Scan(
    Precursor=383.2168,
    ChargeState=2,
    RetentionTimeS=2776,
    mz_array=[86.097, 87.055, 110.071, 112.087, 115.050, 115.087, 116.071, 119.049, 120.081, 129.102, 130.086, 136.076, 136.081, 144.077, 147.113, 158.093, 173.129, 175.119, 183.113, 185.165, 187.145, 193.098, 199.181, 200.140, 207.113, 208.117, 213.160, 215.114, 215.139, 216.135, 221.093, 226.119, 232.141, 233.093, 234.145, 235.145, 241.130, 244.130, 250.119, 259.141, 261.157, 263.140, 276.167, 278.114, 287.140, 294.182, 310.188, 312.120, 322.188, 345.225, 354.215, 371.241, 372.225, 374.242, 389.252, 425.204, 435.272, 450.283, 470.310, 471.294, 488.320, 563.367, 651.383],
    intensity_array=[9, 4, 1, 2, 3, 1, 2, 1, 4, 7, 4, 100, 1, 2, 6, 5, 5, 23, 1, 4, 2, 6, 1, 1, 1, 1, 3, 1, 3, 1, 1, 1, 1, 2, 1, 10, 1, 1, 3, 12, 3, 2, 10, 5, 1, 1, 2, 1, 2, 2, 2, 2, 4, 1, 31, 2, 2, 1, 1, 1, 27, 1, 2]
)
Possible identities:
#1 GGYVLTR (0.98)
Molecular formula: C34H56N10O10
Calculated mass: 764.4181 Da
Error: +1.3 ppm
Bond coverage: 5 of 6
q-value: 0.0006
Protein match: Transcriptional regulator, Rrf2 family (HMPREF0397_1568, D5RED3)
Residues: 63-69
Species: Fusobacterium nucleatum
Observed mass: 764.419 Da
Order taken from the database: none
Fragment ions:
175.119 y(1) +R
276.167 y(2) +T
389.252 y(3) +L
488.320 y(4) +V
651.383 y(5) +Y
115.050 b(2) +GG
278.114 b(3) +Y
158.093 y(1)-NH3
259.141 y(2)-NH3
371.241 y(3)-H2O
372.225 y(3)-NH3
470.310 y(4)-H2O
471.294 y(4)-NH3
87.055 a(2)
250.119 a(3)
185.165 int(VL-CO)
187.145 int(LT-CO)
193.098 int(GY-CO)
213.160 int(VL)
215.139 int(LT)
221.093 int(GY)
235.145 int(YV-CO)
263.140 int(YV)
86.097 Imm-L/I
112.087 Imm-R-NH3
136.076 Imm-Y

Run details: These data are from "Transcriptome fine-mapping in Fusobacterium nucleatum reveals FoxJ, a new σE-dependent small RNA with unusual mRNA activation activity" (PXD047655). organism=Fusobacterium nucleatum subsp. nucleatum ATCC 23726. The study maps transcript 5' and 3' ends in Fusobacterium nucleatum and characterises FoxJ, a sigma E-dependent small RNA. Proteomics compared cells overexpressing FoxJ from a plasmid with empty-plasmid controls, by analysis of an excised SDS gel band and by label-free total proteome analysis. Sample conditions: strain: ATCC 23726; material: cells; genome: NZ_CP028109.1. The proteins were cleaved with trypsin. The peptide ions were fragmented by HCD; the mass spectrometer was Orbitrap Fusion.